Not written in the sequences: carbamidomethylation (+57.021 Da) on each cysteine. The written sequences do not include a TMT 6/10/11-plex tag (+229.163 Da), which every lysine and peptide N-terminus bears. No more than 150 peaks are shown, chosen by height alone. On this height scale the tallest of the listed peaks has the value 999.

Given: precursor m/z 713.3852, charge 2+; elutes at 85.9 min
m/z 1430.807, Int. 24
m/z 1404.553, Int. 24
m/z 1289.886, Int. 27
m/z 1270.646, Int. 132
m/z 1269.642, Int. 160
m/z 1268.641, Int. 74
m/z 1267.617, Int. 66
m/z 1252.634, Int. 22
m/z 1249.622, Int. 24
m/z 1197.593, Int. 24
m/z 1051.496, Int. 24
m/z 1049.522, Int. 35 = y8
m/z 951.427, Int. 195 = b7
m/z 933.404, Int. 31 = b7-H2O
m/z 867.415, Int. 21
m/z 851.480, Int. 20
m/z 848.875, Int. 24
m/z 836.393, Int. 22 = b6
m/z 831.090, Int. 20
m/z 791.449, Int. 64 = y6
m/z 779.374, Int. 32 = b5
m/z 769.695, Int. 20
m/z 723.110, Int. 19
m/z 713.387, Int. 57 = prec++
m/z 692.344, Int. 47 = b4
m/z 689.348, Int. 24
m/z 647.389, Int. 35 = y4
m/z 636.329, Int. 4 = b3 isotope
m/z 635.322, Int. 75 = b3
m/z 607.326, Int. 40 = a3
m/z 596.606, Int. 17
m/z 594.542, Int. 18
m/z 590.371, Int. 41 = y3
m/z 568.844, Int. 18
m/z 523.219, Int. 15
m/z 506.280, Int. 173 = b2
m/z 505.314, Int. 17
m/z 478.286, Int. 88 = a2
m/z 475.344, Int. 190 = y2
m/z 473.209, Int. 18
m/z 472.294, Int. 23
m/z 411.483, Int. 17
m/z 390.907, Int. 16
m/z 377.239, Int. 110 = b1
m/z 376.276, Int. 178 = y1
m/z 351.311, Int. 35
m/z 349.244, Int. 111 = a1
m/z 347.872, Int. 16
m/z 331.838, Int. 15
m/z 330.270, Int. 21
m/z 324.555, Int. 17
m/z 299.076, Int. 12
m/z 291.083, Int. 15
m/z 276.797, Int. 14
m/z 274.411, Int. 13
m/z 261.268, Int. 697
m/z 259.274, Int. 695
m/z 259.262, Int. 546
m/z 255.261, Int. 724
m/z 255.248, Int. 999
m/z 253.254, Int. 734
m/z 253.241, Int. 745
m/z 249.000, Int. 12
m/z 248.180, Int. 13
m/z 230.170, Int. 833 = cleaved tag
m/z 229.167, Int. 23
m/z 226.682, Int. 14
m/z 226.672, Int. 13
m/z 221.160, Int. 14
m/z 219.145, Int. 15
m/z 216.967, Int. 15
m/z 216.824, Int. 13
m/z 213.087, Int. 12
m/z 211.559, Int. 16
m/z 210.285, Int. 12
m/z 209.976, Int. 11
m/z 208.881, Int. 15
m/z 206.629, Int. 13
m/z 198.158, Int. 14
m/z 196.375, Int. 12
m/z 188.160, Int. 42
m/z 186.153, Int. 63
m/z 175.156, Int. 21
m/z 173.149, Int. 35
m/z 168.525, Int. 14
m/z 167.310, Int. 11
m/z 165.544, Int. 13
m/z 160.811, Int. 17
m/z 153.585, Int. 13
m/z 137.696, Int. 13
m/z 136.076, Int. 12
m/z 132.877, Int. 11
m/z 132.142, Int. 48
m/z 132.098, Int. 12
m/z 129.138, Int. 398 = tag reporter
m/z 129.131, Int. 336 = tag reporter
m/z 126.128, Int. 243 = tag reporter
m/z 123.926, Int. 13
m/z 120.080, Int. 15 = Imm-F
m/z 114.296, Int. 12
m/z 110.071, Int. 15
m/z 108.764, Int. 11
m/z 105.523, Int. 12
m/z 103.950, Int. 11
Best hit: FEEGSGDVK (99%)
PTMs: only the fixed ones
Elemental formula: C57[13C]8H102N12[15N]2O21
Monoisotopic mass: 1424.7553 Da
Backbone bonds with an ion: 8 of 8
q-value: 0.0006
Organism: Mytilus galloprovincialis

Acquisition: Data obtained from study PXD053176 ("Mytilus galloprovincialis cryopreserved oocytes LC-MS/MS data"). The sample was taken from Mytilus galloprovincialis. Experimental condition: material: oocytes; multiplexed conditions: seawater control, DMSO 1.5 M, ethylene glycol 1.5 M, each cryoprotectant with flash freezing or monitored slow freezing; fraction: 2. Digested with trypsin. Note that the instrument was LTQ Orbitrap Elite.